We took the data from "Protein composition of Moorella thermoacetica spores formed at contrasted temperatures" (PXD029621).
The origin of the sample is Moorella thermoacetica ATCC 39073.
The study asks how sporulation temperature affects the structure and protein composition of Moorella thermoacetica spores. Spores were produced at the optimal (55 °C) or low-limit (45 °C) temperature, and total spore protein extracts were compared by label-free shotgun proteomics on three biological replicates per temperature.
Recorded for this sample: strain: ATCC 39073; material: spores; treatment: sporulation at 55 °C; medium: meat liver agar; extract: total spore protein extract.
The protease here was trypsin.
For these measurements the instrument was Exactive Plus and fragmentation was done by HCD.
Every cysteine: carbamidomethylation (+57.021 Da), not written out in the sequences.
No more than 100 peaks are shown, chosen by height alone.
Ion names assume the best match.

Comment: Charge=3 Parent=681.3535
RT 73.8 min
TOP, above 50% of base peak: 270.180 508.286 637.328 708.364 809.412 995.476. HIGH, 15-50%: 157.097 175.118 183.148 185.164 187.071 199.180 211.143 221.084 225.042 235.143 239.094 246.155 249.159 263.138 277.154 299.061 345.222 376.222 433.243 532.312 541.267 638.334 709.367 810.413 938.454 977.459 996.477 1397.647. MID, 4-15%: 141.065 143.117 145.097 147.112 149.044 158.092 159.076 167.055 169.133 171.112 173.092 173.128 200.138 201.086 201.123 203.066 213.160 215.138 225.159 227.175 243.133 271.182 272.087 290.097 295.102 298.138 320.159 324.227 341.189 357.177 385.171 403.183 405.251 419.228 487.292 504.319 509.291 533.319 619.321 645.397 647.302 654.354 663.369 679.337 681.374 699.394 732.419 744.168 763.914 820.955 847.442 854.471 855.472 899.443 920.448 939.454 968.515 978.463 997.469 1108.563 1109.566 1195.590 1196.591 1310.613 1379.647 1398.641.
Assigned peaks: 175.118 -> y1 +R | 246.155 -> y2 +A | 345.222 -> y3 +V | 508.286 -> y4 +Y | 637.328 -> y5 +E | 708.364 -> y6 +A | 809.412 -> y7 +T | 938.454 -> y8 +E | 995.476 -> y9 +G | 1108.563 -> y10 +L | 1195.590 -> y11 +S | 1310.613 -> y12 +D | 1397.647 -> y13 +S | 157.097 -> b2 +GV | 270.180 -> b3 +I | 433.243 -> b4 +Y | 532.312 -> b5 +V | 645.397 -> b6 +I | 158.092 -> y1-NH3 | 619.321 -> y5-H2O | 920.448 -> y8-H2O | 977.459 -> y9-H2O | 647.302 -> y12-NH3 2+ | 1379.647 -> y13-H2O | 405.251 -> a4 | 504.319 -> a5 | 143.117 -> int(LG-CO) | 145.097 -> int(TA-CO) | 159.076 -> int(GE-CO) | 171.112 -> int(LG) | 173.092 -> int(TA) | 173.128 -> int(IS-CO) | 185.164 -> int(VI-CO) | 187.071 -> int(GE) | 201.086 -> int(AE) | 201.123 -> int(IS) | 203.066 -> int(SD) | 213.160 -> int(VI) | 235.143 -> int(YV-CO) | 249.159 -> int(IY-CO) | 263.138 -> int(YV) | 272.087 -> int(SDS-H2O) | 277.154 -> int(IY) | 290.097 -> int(SDS) | 376.222 -> int(VIY) | 403.183 -> int(ISDS) | 271.182 -> b3 13C | 509.291 -> y4 13C | 533.319 -> b5 13C | 638.334 -> y5 13C | 709.367 -> y6 13C | 810.413 -> y7 13C | 939.454 -> y8 13C | 978.463 -> y9-H2O 13C | 996.477 -> y9 13C | 1109.566 -> y10 13C | 1196.591 -> y11 13C | 1398.641 -> y13 13C
Peptide: GVIYVISDSLGETAEYVAR
Match confidence: 99%
PTMs: none
Chemical formula: C91H144N22O31
Intensity explained: 73%
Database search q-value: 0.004
Specificity: one end was not made by the enzyme